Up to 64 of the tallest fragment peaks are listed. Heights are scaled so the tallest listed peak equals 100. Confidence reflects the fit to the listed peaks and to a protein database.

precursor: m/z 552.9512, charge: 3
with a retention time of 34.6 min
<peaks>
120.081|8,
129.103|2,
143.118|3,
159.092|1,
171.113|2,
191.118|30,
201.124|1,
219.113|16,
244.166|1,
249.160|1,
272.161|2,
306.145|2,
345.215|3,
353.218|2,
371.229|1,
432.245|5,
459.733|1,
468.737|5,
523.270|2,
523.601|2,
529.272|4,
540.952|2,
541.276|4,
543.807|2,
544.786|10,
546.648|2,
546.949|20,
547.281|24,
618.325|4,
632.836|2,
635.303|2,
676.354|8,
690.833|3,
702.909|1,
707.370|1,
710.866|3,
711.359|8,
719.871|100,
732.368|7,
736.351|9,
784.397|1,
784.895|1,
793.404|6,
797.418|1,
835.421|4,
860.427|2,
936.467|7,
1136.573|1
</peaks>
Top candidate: AFSSKYLQNWSPTK (0.99)
PTMs: none
Molecular formula: C77H113N19O22
Monoisotopic mass: 1655.8308 Da
Precursor mass error: +0.6 ppm
Stretches of unproven order: Y6-L7, P12-K14
Annotation: 345.22 = y(3), 432.25 = y(4), 618.33 = y(5), 732.37 = y(6), 860.43 = y(7), 1136.57 = y(9), 632.84 = y(10)^2+, 676.35 = y(11)^2+, 719.87 = y(12)^2+, 793.40 = y(13)^2+, 529.27 = y(13)^3+, 219.11 = b(2), 306.15 = b(3), 797.42 = b(7), 129.10 = y(1)-H2O, 710.87 = y(12)-H2O^2+, 711.36 = y(12)-NH3^2+, 784.40 = y(13)-H2O^2+, 784.90 = y(13)-NH3^2+, 191.12 = a(2), 546.95 = p-H2O^3+, 547.28 = p-NH3^3+, 120.08 = imm(F), 159.09 = imm(W)

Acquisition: The technique used to fragment the peptides was HCD. Source: synthetic peptides.